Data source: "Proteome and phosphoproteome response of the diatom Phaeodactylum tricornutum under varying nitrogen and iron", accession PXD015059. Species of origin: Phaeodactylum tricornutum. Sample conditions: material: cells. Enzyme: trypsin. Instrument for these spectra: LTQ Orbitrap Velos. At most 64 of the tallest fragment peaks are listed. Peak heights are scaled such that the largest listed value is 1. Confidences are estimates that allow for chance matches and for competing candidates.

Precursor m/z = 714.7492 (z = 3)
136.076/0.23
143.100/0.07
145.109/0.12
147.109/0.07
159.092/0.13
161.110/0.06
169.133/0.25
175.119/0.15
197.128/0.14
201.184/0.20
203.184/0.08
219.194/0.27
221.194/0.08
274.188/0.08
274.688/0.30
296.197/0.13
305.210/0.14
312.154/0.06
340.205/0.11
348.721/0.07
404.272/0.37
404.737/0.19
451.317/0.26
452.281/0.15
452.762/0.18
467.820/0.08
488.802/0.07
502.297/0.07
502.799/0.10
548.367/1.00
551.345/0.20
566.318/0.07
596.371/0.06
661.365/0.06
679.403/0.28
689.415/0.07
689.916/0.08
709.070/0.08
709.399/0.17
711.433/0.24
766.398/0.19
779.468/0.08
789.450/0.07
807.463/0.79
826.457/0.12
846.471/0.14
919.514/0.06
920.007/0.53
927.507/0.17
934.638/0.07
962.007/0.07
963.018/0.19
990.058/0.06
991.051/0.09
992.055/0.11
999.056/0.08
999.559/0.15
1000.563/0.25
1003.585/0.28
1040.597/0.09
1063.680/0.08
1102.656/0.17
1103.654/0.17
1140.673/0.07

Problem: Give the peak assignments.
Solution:
ion	m/z
y1	451.317
y2	548.367
y2 2+	274.688
y3	711.433
y4	826.457
y5	927.507
y6	1040.597
b2	551.345
b3	679.403
b4	807.463
b6	1003.585
b7	1102.656
b4-H2O	789.450
a4	779.468
precursor-NH3 3+	709.070
int PV-CO	169.133
int PV	197.128
int PVV	296.197
Y immonium	136.076
tag ion	305.210
precursor-NH3 3+ isotope	709.399
b7 isotope	1103.654

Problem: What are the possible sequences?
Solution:
1. (itraq8)-VFQQPVVLTDYPK(itraq8) - near certain

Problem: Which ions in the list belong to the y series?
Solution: y1, y2, y3, y4, y5 and y6.

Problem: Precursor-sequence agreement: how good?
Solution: A theoretical m/z of 714.7521 puts the error at -4.1 ppm.